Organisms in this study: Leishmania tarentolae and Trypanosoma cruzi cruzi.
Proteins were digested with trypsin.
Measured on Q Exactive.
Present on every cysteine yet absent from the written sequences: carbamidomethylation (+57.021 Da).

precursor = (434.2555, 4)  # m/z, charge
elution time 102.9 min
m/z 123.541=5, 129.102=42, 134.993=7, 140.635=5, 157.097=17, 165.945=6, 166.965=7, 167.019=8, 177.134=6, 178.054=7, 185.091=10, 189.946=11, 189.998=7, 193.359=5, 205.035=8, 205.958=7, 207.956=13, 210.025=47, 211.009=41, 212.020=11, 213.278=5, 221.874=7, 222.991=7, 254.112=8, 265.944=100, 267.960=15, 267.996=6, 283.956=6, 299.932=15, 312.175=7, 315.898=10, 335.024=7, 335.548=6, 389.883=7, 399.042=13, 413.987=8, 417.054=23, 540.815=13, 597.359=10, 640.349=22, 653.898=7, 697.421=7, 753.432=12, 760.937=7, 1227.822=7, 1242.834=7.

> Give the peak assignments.
m/z 312.175: y2
m/z 640.349: y5
m/z 753.432: y6
m/z 540.815: y9++
m/z 597.359: y10++
m/z 653.898: y11++
m/z 697.421: y12++
m/z 157.097: b2
m/z 129.102: a2

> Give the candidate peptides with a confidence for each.
GVSPSLLAQKISQLHR
Est. probability: 0.99

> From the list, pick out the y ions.
y2, y5, y6, y9, y10, y11 and y12.

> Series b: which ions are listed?
b2.

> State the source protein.
Uncharacterized protein (ECC02_003325, A0A7J6YAK2, Trypanosoma cruzi), residues 1280 to 1295 (shared; other genes: 1).